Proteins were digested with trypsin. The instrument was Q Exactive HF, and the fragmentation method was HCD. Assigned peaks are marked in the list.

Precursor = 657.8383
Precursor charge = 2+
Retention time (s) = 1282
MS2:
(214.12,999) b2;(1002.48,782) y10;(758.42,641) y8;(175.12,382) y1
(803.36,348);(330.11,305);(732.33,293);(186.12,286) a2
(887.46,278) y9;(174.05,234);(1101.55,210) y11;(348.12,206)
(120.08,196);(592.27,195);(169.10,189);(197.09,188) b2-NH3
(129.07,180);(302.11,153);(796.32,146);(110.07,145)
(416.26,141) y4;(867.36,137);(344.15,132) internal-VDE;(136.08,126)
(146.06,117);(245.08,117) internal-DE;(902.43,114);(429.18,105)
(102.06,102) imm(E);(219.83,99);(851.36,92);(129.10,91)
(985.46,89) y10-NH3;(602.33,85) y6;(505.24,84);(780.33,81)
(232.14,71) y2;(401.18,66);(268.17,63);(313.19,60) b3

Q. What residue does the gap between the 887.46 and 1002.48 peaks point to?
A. It works out to 115.02, which fits aspartate (D) (residue mass 115.03).

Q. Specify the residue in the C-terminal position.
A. That is arginine (R).

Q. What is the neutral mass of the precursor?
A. First m/z − 1.00728, then × 2: 1313.662 Da.

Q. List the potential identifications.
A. VNVDEVGGEALGR (confidence 0.99)

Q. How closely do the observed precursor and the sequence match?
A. Error in ppm: +3.4 (calculated m/z 657.8360).